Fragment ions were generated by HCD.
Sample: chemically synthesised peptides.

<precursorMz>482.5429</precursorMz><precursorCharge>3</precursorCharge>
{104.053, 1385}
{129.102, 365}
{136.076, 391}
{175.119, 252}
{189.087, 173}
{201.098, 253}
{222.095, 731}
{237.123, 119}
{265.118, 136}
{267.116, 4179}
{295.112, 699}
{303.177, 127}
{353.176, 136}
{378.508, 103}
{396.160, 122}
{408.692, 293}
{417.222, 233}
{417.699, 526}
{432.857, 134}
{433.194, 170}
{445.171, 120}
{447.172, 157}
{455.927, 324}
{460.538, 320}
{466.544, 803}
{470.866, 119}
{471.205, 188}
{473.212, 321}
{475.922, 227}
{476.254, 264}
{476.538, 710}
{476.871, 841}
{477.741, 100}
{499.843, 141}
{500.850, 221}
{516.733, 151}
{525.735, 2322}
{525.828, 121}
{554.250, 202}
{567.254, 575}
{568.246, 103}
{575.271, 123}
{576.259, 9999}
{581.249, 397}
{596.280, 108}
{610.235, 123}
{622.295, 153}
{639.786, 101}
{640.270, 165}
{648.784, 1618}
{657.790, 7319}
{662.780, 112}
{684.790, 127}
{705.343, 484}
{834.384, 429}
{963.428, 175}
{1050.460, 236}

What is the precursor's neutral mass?
1444.607 Da, i.e. (m/z − 1.00728) × 3.

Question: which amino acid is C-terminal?
R, arginine.

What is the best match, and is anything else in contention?
MYTSEEKC[+57.0215]NQR (confidence 0.99)

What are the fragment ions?
M immonium at 104.053, Y immonium at 136.076, y1 at 175.119, int. TS at 189.087, int. YT-CO at 237.123, int. YT at 265.118, a2 at 267.116, b2 at 295.112, y2 at 303.177, y5++ at 353.176, b3 at 396.160, y6-H2O++ at 408.692, y3 at 417.222, y6++ at 417.699, int. TSEE at 447.172, y7-H2O++ at 473.212, prec-H2O+++ at 476.538, prec-NH3+++ at 476.871, y8-H2O++ at 516.733, y8++ at 525.735, y9-H2O++ at 567.254, y9++ at 576.259, y10-H2O++ at 648.784, y10++ at 657.790, y5 at 705.343, y6 at 834.384, y7 at 963.428, y8 at 1050.460

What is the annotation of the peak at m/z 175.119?
m/z: 175.119 | Ion: y1 | Description: the last residue (R), charge 1+

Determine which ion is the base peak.
The identity of the m/z 576.259 peak is y9++: the last 9 residues (TSEEKCNQR), charge 2+.

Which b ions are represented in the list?
b2 and b3.

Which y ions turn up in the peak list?
y1, y2, y3, y5, y6, y7, y8, y9 and y10.